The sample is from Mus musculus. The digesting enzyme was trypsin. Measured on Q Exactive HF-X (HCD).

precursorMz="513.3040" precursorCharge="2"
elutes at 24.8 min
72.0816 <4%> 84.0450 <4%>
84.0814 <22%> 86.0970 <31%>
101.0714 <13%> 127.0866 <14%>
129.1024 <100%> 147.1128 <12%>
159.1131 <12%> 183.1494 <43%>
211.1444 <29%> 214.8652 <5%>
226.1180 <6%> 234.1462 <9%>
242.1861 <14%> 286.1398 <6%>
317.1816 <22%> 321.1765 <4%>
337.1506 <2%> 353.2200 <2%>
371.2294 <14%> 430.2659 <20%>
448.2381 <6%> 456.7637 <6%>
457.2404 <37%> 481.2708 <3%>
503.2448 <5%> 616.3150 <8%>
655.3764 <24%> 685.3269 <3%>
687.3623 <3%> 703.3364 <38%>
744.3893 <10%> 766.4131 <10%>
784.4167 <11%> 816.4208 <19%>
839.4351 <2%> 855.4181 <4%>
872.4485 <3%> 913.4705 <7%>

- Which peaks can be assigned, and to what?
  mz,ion
147.1128,y1 +K
234.1462,y2 +S
430.2659,y4 +PV
655.3764,y6 +PQ
784.4167,y7 +E
456.7637,y8 2+ +K
242.1861,b2 +LK
371.2294,b3 +E
129.1024,y1-H2O
766.4131,y7-H2O
353.2200,b3-H2O
72.0816,V immonium
84.0450,E-H2O immonium
84.0814,K-NH3 immonium
86.0970,L/I immonium
101.0714,Q immonium

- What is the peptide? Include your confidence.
  LKEPQPVSK [99%]
Probably mixed in: LPISASHSSK/2 at m/z 513.78, with b2 211.1444, y3 321.1765, y7 703.3364, y8 816.4208, y9 913.4705